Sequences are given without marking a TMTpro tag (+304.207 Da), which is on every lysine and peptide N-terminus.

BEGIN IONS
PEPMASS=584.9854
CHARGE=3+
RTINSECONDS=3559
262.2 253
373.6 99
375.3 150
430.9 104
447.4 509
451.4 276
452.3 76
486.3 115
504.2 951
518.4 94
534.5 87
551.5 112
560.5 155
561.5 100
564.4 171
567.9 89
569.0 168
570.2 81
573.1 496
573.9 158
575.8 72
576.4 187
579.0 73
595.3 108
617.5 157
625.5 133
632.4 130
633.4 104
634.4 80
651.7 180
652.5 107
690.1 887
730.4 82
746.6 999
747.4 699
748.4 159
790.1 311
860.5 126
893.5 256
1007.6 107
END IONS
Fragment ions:
- b11 2+ or b5, 746.6
- b10 2+, 690.1
- b6 2+, 447.4
- b12 2+, 790.1
- b6, 893.5
- y2, 262.2
- y9 2+, 569.0
- b4, 617.5
- y3, 375.3
- b9 2+, 625.5
- y5, 632.4
- y7, 860.5
- y4-H2O, 486.3
- y8, 1007.6
- y7 2+, 430.9
- b3, 518.4
- y6-NH3, 730.4
- p-H2O 3+, 579.0
Proposed peptide: GVGVEFIDQELSR
Confidence in the match: almost certain, 99%
Chemical formula: C71[13C]7H126N18[15N]2O25
Calculated monoisotopic mass: 1751.9379 Da
Share of listed intensity explained: 51%
Cleavages seen: 9 of 12
Protein match: 26S proteasome non-ATPase regulatory subunit 6 (PSMD6, Q15008)
Residues: 324-336
Species: Homo sapiens
Termini: one end was not made by the enzyme

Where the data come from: Sample species: Homo sapiens. Trypsin digestion with RapiGest, TMTpro 16plex labelling, C18 SPE, Accucore150 column 180 min gradient, Orbitrap Fusion Lumos, MS3 TMT with real-time search. The digest was prepared with trypsin. The spectra come from Orbitrap Fusion Lumos, and fragmentation was by CID. Expect fragment mass errors of up to 0.5 m/z.